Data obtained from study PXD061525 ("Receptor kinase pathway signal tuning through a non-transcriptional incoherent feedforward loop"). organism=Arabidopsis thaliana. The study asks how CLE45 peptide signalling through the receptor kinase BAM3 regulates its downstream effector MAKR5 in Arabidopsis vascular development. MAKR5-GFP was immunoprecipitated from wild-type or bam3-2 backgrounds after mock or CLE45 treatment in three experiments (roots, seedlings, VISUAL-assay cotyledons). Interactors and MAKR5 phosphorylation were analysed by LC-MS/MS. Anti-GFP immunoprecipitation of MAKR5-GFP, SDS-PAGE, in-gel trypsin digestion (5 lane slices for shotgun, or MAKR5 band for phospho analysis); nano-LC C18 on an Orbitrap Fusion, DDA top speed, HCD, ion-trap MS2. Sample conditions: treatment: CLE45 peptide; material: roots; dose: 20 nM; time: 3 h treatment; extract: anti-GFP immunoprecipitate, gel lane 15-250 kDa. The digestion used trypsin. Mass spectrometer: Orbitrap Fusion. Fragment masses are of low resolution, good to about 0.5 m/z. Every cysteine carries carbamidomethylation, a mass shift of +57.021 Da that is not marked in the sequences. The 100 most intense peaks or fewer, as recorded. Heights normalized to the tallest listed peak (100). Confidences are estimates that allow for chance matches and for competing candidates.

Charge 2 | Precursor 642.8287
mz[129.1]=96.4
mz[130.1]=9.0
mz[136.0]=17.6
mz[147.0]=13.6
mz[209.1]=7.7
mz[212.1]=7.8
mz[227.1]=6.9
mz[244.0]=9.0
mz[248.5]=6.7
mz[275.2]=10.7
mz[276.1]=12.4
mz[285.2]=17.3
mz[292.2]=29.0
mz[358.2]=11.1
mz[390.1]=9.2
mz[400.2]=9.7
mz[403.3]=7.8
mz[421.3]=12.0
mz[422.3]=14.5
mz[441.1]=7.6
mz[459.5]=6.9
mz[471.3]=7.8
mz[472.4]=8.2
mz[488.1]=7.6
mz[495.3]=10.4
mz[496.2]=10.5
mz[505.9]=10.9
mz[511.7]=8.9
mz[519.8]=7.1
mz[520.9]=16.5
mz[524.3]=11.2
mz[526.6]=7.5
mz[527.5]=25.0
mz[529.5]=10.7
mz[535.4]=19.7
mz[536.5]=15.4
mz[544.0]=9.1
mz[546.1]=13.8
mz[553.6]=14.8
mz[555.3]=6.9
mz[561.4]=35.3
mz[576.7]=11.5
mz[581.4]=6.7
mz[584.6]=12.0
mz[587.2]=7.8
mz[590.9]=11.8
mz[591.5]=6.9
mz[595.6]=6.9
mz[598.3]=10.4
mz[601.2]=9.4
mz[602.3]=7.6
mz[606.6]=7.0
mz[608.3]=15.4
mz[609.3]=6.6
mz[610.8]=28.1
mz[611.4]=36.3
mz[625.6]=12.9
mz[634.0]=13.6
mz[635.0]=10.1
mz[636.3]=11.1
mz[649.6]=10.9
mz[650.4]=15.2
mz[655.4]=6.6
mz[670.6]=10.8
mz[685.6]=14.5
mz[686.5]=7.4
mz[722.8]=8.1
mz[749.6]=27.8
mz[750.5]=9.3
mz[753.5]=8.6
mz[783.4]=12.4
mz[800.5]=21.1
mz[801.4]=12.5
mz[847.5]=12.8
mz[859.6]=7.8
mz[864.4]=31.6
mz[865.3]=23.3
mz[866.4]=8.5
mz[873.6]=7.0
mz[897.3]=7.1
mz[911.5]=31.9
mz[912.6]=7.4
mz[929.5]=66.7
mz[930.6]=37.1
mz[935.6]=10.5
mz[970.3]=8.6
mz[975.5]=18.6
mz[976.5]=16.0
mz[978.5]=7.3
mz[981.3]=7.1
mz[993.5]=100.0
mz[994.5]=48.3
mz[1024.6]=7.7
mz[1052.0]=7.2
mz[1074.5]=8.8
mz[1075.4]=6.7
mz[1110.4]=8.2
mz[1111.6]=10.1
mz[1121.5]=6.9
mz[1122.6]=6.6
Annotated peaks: y1 +K = 147.0, y3 +M[Oxidation]K = 422.3, y4 +L = 535.4, y5 +D = 650.4, y6 +V = 749.6, y7 +D = 864.4, y8 +E = 993.5, y9(2+) +K = 561.4, b2 +YK = 292.2, b3 +E = 421.3, y1-H2O = 129.1, y7-NH3 = 847.5, y8-H2O = 975.5, b3-H2O = 403.3, y2 or b2-NH3 = 275.2, parent-H2O(2+) = 634.0, y6 13C = 750.5, y8 13C = 994.5
Putative peptide: YKEDVDLM[Oxidation]KK (confidence 99%)
Monoisotopic mass: 1283.6431 Da
Explained intensity: 34%
Bonds covered: 8 of 9
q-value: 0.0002
Residues whose order the peaks leave open: M8-K9